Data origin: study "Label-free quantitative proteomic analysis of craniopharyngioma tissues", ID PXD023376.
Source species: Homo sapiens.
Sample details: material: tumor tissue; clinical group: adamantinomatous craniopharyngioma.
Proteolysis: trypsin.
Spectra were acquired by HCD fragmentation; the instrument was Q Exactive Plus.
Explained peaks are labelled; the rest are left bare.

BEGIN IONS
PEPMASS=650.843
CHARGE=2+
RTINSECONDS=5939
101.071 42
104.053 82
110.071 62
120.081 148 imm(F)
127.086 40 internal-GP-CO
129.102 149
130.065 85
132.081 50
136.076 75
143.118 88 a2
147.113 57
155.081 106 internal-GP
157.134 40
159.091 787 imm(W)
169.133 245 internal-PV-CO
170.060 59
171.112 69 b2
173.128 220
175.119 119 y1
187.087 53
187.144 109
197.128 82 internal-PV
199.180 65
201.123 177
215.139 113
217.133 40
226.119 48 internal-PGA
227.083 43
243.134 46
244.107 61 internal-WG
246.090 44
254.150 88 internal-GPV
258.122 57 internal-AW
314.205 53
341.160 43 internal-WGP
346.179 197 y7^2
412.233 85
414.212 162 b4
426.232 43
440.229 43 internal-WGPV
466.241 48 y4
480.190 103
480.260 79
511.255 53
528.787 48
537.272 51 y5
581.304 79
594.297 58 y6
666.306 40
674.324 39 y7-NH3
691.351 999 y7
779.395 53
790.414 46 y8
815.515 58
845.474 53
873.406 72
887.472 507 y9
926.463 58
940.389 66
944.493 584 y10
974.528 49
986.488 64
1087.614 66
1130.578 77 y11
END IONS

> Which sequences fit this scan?
VAWGPVPGASGFR
Est. probability: 99%
Close rivals: none

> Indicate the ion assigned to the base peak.
The peak at m/z 691.351 is y7: the last 7 residues (PGASGFR), charge 1+.

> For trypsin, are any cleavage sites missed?
None were missed.

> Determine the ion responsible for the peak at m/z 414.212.
m/z 414.212 is labelled b4, which refers to the first 4 residues (VAWG), charge 1+.